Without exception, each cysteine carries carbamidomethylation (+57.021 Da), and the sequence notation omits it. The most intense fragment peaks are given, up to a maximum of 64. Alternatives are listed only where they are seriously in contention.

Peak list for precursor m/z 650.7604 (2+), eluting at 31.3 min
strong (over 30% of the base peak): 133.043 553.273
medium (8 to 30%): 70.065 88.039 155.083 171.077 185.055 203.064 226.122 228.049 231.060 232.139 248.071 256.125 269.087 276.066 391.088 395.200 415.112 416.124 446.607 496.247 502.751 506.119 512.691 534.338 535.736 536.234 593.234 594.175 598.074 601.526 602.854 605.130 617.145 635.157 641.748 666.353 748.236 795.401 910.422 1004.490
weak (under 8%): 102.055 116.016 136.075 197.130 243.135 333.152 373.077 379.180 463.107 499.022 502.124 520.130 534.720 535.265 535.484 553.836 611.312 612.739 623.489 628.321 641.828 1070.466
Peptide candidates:
* DDCDELGTYGR - high
Precursor error: +1.9 ppm | Explained intensity: 60% | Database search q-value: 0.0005 | Protein match: Dihydroorotase (pyrC, I3R5S7) | Species: Haloferax mediterranei | Neutral mass: 1299.506 Da
Peak annotations:
ion	m/z
a1	88.04
E immonium	102.06
C(cam) immonium	133.04
Y immonium	136.08
a2	203.06
b2	231.06
y2	232.14
int EL	243.14
b3-H2O	373.08
b3	391.09
y3	395.20
y4	496.25
b4	506.12
int DCDE	520.13
y5-H2O	535.27
y9^2	535.74
y5-NH3	536.23
y5	553.27
y10^2	593.23
b5-H2O	617.15
b5	635.16
prec-H2O^2	641.75
y6	666.35
b6	748.24
y7	795.40
y8	910.42
y9	1070.47

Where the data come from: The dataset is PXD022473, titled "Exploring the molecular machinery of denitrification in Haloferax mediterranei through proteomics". The sample analysed here came from Haloferax mediterranei ATCC 33500. The study characterises the membrane proteome of the haloarchaeon Haloferax mediterranei grown anaerobically with nitrate (denitrifying conditions). Membranes were solubilised with Triton X-100 into micelles, which were enriched for denitrification enzymes by two anion-exchange chromatography steps, and the crude extract and eluates were analysed by LC-MS/MS. The sample: strain: R-4 (ATCC 33500); material: membrane fraction (detergent micelles); genotype: wild type; treatment: anaerobic with 50 mM nitrate (denitrifying); time: 6 days anaerobic incubation; medium: 20% salt water with 0.5% yeast extract; extract: Triton X-100 solubilised membrane proteins; method: reversed-phase peptide LC, positive ESI QTOF, Auto MS/MS. Proteins were subjected to digestion with trypsin. Frag. method: CID.